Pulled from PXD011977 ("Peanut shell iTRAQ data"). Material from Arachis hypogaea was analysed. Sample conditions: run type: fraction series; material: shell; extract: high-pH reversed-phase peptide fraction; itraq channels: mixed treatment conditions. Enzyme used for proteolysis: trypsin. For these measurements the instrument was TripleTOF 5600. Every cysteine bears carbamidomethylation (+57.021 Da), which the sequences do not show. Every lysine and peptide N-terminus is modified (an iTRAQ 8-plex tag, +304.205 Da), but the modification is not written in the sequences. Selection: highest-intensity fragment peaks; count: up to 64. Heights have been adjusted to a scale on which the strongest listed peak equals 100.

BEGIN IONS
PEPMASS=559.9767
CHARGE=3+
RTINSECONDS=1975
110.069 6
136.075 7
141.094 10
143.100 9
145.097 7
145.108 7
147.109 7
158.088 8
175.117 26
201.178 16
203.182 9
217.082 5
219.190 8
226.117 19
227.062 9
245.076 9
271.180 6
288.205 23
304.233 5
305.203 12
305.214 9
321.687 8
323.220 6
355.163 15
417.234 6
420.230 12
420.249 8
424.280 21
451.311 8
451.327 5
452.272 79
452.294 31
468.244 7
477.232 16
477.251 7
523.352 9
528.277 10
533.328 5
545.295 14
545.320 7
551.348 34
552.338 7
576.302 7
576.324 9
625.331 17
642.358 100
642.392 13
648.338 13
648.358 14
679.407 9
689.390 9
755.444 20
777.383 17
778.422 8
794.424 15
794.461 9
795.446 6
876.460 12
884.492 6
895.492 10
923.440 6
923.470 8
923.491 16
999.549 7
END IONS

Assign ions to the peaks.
{"642.36": "y5", "452.27": "b1", "551.35": "b2", "175.12": "y1", "288.21": "y2", "424.28": "a1", "755.44": "y6", "226.12": "internal PQ", "625.33": "y5-NH3", "355.16": "internal PQE", "794.42": "b4", "545.30": "y4", "528.28": "y4-NH3", "679.41": "b3", "305.21": "tag ion", "523.35": "a2", "245.08": "internal DE", "923.47": "b5", "321.69": "y5++", "468.24": "internal ELPQ", "271.18": "y2-NH3", "884.49": "y7", "217.08": "internal DE-CO"}

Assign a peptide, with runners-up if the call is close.
FVQDELPQELR (high, 99%)

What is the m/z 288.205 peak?
m/z 288.205, ion y2, the last 2 residues (LR), charge 1+.

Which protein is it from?
Sulfotransferase domain-containing protein (Ahy_A01g004075, A0A445EUR5), residues 12 to 22.